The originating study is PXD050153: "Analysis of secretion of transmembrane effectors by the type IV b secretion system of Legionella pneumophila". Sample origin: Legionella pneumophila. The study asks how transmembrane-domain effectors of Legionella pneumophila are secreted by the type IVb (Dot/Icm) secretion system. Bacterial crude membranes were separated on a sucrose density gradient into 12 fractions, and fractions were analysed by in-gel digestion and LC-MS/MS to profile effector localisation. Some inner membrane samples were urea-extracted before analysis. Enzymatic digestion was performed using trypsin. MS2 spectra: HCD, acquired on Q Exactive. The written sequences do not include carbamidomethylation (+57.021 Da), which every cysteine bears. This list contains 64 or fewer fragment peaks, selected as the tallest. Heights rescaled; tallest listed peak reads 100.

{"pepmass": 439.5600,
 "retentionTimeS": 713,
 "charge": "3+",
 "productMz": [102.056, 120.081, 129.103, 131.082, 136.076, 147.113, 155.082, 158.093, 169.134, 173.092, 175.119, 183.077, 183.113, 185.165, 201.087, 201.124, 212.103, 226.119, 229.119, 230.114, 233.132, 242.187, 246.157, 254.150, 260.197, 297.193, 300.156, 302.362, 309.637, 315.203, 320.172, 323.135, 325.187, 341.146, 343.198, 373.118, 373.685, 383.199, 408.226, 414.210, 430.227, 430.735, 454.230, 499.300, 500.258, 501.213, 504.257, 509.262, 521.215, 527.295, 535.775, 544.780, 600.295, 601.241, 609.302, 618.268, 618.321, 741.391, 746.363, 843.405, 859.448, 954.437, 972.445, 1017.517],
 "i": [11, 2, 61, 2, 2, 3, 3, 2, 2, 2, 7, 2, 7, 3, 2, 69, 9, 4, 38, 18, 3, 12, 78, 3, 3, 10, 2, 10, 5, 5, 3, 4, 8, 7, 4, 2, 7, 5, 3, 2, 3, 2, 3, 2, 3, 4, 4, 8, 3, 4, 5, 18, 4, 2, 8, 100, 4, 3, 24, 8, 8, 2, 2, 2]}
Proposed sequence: VEAGTLKPCDAR
Posterior probability: 99%
Mods: only the fixed ones
Chemical formula: C54H93N17O19S
Theoretical neutral mass: 1315.6554 Da
Bond coverage: 9 of 11
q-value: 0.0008
From protein: Large ribosomal subunit protein bL35 (rpmI, Q5X1H5)
Protein positions: 46-57
Neutral mass: 1315.658 Da
Order taken from the database: G4-T5, C9-D10
Interpreted peaks: y(1) (175.119); y(2) (246.157); y(4) (521.215); y(5) (618.268); y(5)++ (309.637); y(6) (746.363); y(6)++ (373.685); y(7) (859.448); y(7)++ (430.227); y(9) (1017.517); y(9)++ (509.262); y(10)++ (544.780); y(11)++ (609.302); b(2) (229.119); b(3) (300.156); y(1)-NH3 (158.093); y(5)-NH3 (601.241); y(9)-H2O++ (500.258); y(10)-H2O++ (535.775); y(11)-H2O++ (600.295); a(2) (201.124); internal-EA-CO (173.092); internal-EA-H2O (183.077); internal-EA (201.087); internal-AGT-H2O (212.103); internal-AGT (230.114); internal-LK (242.187); internal-AGTL (343.198); internal-PCD (373.118); internal-KPCD (501.213); E immonium (102.056)